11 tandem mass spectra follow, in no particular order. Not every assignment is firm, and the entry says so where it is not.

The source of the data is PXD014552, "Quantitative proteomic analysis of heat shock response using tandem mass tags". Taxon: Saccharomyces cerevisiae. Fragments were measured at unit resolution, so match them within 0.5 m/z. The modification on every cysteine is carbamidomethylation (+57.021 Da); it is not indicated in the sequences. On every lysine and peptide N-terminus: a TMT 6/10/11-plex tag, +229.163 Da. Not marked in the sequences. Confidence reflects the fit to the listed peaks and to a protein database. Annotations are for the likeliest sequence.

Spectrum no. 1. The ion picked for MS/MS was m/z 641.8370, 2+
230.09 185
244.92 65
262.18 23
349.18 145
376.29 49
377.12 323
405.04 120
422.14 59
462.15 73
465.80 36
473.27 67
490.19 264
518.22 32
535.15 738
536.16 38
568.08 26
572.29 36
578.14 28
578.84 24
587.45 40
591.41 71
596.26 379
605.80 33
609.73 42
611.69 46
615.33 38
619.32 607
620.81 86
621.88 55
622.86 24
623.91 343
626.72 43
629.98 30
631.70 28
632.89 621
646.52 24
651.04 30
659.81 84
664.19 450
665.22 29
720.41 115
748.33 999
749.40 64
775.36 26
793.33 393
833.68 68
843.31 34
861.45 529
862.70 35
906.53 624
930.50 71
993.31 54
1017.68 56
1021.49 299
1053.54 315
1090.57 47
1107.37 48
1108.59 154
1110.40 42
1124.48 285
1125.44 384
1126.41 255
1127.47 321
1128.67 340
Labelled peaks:
mz,ion
262.18,y2
349.18,a1
377.12,b1
405.04,y3-NH3
422.14,y3
462.15,a2
490.19,b2
518.22,y4-NH3
535.15,y4
536.16,y4 iso1
591.41,a3
619.32,b3
632.89,prec-H2O 2+
664.19,y5
665.22,y5 iso1
720.41,a4
748.33,b4
749.40,b4 iso1
775.36,y6-H2O
793.33,y6
843.31,b5-H2O
861.45,b5
906.53,y7
1021.49,b6
1090.57,b7-H2O
1108.59,b7
Call: FIEELCSR - very strong
Monoisotopic mass: 1281.6590 Da
Precursor error: +0.3 ppm

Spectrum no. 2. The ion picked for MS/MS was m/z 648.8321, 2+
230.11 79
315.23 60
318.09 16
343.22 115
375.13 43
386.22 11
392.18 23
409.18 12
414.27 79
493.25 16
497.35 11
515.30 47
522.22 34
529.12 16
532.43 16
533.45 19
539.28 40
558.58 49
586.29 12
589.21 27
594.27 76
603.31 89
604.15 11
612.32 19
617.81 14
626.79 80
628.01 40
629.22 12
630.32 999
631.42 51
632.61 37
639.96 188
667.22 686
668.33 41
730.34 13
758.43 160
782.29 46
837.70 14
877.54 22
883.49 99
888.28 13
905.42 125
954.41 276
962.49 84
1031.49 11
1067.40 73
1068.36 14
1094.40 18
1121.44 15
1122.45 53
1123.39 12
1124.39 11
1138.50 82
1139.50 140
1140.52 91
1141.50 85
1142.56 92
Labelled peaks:
mz,ion
315.23,a1
343.22,b1
375.13,y3-NH3
392.18,y3
414.27,b2
515.30,b3
522.22,y4-NH3
539.28,y4
630.32,b4
631.42,b4 iso1
639.96,prec-H2O 2+
667.22,y5
668.33,y5 iso1
758.43,b5
782.29,y6
877.54,a6
883.49,y7
905.42,b6
954.41,y8
962.49,b7
1122.45,b8
1123.39,b8 iso1
Call: LATDQFGCR - very strong
Monoisotopic mass: 1295.6495 Da
Precursor error: +0.1 ppm

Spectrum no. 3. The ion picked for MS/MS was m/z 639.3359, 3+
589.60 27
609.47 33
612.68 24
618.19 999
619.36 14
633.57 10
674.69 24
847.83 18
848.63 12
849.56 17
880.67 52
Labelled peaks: nothing assigned
Call: unassigned

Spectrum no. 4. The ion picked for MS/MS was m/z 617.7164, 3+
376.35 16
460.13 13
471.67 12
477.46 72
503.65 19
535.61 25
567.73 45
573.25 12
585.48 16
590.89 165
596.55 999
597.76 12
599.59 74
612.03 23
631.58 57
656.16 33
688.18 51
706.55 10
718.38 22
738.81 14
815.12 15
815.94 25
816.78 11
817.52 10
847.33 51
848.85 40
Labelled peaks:
mz,ion
477.46,y2
567.73,b6 2+
590.89,y3
612.03,prec-H2O 3+
631.58,b7 2+
688.18,b8 2+
718.38,y4
Call: KAM[+15.9949]LSQQITK - very strong
Monoisotopic mass: 1850.1268 Da
Precursor error: +0.3 ppm

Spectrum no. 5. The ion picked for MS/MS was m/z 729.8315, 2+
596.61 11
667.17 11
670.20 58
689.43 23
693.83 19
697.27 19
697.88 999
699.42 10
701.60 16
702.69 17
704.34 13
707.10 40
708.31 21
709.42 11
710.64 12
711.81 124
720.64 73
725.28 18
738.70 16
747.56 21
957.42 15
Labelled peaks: nothing assigned
Call: not identified

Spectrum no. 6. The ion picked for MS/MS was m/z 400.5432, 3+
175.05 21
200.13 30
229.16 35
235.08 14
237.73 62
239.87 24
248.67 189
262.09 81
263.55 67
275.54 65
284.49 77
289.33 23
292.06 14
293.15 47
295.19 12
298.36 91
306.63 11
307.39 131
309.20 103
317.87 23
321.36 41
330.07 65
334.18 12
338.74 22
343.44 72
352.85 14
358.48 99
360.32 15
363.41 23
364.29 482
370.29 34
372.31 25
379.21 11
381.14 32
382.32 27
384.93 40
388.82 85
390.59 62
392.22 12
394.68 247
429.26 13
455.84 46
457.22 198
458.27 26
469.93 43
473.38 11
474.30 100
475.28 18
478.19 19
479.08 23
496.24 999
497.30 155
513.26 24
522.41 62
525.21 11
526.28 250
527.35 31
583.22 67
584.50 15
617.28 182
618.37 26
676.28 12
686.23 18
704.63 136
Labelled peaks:
mz,ion
175.05,y1
248.67,y4 2+ or y6 3+
262.09,y2
309.20,b3 2+
372.31,y6 2+
381.14,y3-H2O
394.68,prec-H2O 3+
457.22,b2
458.27,b2 iso1
496.24,y4
497.30,y4 iso1
513.26,b7 2+
583.22,y5
617.28,b3
618.37,b3 iso1
Call: LNCSPHSR - very strong
Monoisotopic mass: 1198.6080 Da
Precursor error: -0.2 ppm

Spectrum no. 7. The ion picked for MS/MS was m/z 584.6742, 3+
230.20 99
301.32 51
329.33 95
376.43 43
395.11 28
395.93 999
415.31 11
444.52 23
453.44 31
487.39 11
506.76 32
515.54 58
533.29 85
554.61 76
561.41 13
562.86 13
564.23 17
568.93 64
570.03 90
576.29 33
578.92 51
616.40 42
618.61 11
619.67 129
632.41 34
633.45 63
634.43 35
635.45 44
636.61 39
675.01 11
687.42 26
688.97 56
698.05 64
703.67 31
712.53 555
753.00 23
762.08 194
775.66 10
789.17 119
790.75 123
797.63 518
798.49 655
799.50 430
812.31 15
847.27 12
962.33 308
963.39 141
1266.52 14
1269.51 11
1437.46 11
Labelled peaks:
mz,ion
301.32,a1
329.33,b1
376.43,y1
395.93,y3 2+
444.52,y4-H2O 2+
453.44,y4 2+
515.54,b2
533.29,y5 2+
568.93,y6 2+
578.92,prec-H2O 3+
616.40,b3
619.67,y7 2+
687.42,b4
688.97,b8 2+
703.67,y8-H2O 2+
712.53,y8 2+
790.75,y3
962.33,b6
963.39,b6 iso1
Call: VWTACDGKK - very strong
Monoisotopic mass: 1751.0009 Da
Precursor error: -0.1 ppm

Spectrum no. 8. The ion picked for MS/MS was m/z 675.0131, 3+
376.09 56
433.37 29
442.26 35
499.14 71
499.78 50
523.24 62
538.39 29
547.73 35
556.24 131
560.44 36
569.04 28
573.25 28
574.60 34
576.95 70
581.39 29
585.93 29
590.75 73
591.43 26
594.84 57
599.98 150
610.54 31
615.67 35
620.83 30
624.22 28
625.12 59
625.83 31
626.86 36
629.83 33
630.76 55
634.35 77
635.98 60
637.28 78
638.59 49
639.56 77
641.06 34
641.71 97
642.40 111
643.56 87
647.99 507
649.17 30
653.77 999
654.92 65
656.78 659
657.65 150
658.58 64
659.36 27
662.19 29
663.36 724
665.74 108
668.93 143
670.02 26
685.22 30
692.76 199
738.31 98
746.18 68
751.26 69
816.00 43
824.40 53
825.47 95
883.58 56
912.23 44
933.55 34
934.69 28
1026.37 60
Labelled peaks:
mz,ion
523.24,y2
556.24,b8 2+ or y13 3+
599.98,b9 2+
637.28,y3
642.40,b4-NH3
668.93,prec-H2O 3+
738.31,y4
825.47,y5
1026.37,y7
Call: QLTSSHNNSSTNM[+15.9949]K - very strong
Monoisotopic mass: 2022.0206 Da
Precursor error: -1.5 ppm

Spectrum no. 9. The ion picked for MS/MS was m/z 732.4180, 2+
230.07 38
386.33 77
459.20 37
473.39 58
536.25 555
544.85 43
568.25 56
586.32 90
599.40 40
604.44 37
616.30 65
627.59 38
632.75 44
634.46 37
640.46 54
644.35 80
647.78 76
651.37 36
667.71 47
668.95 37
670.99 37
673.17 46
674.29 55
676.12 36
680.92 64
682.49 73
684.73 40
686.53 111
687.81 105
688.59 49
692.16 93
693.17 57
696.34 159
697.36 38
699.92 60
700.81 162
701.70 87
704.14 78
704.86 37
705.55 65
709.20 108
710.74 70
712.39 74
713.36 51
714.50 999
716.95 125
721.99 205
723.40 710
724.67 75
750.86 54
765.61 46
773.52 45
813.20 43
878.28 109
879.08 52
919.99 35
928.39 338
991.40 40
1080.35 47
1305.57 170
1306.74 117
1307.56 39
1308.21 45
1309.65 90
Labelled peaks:
mz,ion
386.33,b2
473.39,b3
536.25,y2
568.25,b4-H2O
586.32,b4
651.37,y3
723.40,prec-H2O 2+
878.28,y5
928.39,b7
991.40,y6
Call: GVSILNDCK - very strong
Monoisotopic mass: 1462.8219 Da
Precursor error: -0.3 ppm

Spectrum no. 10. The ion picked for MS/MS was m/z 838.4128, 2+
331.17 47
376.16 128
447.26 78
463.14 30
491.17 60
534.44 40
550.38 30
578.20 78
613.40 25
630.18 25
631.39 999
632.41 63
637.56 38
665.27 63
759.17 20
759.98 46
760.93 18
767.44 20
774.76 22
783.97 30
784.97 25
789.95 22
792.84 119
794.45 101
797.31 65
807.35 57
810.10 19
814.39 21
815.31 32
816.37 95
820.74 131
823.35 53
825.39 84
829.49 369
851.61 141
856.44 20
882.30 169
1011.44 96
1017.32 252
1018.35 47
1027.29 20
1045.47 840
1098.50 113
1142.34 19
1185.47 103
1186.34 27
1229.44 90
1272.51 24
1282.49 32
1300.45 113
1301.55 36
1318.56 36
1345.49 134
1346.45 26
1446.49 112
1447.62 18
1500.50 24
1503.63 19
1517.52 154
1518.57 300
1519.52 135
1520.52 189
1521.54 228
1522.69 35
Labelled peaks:
mz,ion
331.17,b1
376.16,y1
447.26,y2
463.14,a2
491.17,b2
534.44,y3
578.20,b3
613.40,y4-H2O
631.39,y4
632.41,y4 iso1
665.27,b4
794.45,y5
797.31,a5
807.35,b5-H2O
825.39,b5
829.49,prec-H2O 2+
851.61,y6
882.30,b6
1011.44,y7
1017.32,a7
1027.29,b7-H2O
1045.47,b7
1098.50,y8
1142.34,b8
1185.47,y9
1186.34,y9 iso1
1229.44,b9
1272.51,a10
1282.49,b10-H2O
1300.45,b10
1301.55,b10 iso1
1345.49,y10
1346.45,y10 iso1
Call: TCSSCGYPSAK - very strong
Monoisotopic mass: 1674.8111 Da
Precursor error: -0.0 ppm

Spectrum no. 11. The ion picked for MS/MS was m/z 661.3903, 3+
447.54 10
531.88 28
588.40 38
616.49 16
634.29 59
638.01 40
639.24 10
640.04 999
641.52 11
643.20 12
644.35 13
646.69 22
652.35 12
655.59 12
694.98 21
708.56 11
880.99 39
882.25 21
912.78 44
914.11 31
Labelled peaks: nothing assigned
Call: not identified